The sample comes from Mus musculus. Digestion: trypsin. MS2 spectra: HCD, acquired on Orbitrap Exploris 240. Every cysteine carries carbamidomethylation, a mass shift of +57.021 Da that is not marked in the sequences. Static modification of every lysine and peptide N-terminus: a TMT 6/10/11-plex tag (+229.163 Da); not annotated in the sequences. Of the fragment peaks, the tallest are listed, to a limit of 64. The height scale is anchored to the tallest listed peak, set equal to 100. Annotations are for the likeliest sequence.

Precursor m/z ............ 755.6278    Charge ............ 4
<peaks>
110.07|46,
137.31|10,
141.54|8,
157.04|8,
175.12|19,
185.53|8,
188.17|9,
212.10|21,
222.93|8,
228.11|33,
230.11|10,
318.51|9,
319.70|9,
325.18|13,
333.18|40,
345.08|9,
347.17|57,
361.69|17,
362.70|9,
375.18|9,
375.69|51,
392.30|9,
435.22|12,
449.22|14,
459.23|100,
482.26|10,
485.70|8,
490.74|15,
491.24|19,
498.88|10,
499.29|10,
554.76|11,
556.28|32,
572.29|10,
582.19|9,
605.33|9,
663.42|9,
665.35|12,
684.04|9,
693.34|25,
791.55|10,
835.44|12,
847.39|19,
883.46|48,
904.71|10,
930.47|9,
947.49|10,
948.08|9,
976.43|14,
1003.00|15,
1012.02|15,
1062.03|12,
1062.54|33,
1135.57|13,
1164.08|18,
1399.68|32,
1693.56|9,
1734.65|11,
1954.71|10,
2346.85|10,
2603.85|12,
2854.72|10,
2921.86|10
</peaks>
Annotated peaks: [(110.07, "immonium H"), (175.12, "y1"), (212.10, "int PN"), (230.11, "int TQ"), (325.18, "int PNL"), (347.17, "b5++"), (375.69, "b6++"), (449.22, "b7++"), (459.23, "b3"), (482.26, "y4-NH3"), (490.74, "b8-H2O++"), (491.24, "b8-H2O++ M+1"), (499.29, "y4"), (554.76, "b9-H2O++"), (556.28, "b4"), (665.35, "a5"), (693.34, "b5"), (847.39, "y7"), (883.46, "y15++"), (947.49, "y16++"), (976.43, "y8"), (1003.00, "y17-NH3++"), (1062.03, "y18++"), (1135.57, "y19++"), (1164.08, "y20++"), (1399.68, "y12")]
Proposed sequence: DGGPHGFTQQPLRPNLVETSCPNIR - firm
PTMs: only the fixed ones; Share of listed intensity explained: 60%; Cleavages seen: 12 of 24; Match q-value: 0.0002; Protein: Dipeptidyl peptidase 8 (Dpp8, Q80YA7); Protein's organism: Mus musculus; Observed mass: 3018.482 Da; Residues whose order the peaks leave open: D1-G3, T8-Q9, P11-R13, P14-V17, T19-C21, P22-I24